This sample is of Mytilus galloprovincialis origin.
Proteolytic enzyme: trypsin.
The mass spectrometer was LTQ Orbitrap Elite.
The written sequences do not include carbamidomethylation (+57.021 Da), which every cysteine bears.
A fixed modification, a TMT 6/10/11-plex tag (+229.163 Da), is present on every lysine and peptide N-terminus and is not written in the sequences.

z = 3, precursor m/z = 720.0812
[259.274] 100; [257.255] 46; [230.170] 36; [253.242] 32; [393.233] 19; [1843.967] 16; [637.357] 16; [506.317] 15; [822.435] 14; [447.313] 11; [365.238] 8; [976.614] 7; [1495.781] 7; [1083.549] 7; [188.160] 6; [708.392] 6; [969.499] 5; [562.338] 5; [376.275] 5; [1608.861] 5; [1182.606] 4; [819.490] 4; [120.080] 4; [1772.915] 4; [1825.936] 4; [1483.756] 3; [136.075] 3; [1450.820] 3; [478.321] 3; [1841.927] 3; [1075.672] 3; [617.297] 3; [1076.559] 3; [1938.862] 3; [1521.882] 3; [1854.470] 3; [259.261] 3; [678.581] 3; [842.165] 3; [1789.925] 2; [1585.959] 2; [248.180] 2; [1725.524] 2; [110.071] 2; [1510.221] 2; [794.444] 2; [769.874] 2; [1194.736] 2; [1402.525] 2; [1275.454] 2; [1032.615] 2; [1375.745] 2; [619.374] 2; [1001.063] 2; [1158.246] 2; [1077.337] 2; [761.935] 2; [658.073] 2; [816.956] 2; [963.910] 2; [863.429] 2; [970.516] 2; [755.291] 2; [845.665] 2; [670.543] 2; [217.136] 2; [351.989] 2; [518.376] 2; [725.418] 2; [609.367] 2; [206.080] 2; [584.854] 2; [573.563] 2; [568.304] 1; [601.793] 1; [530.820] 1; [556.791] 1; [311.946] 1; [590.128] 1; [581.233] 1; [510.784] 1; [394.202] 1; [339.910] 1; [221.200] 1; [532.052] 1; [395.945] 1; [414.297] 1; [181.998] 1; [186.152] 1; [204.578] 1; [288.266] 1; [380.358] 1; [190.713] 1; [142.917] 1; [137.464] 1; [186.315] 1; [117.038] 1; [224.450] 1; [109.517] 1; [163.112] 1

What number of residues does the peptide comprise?
Residue count: 13.

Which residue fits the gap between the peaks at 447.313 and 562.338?
The gap comes to 115.025. The residue that fits is aspartate (D), residue mass 115.027.

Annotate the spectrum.
376.275 = y1; 447.313 = y2; 562.338 = y3; 976.614 = y5; 1075.672 = y6; 1450.820 = y9; 1521.882 = y10; 393.233 = b1; 506.317 = b2; 637.357 = b3; 708.392 = b4; 822.435 = b5; 969.499 = b6; 1083.549 = b7; 1182.606 = b8; 365.238 = a1; 478.321 = a2; 609.367 = a3; 794.444 = a5; 120.080 = imm(F); 136.075 = imm(Y); 230.170 = whole tag

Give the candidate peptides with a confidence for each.
YIMANFNVGKDAK
Estimated confidence: very high

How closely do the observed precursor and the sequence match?
The error is -0.3 ppm, given a calculated m/z of 720.0814.

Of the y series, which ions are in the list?
y1, y2, y3, y5, y6, y9 and y10.

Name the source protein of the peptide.
Histone H1/5 (MGAL_10B020906, A0A8B6HL96), residues 58 to 70 (other genes whose proteins hold it: 1).

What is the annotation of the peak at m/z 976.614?
The ion observed at m/z 976.614 is y5. It represents the last 5 residues (GKDAK), charge 1+.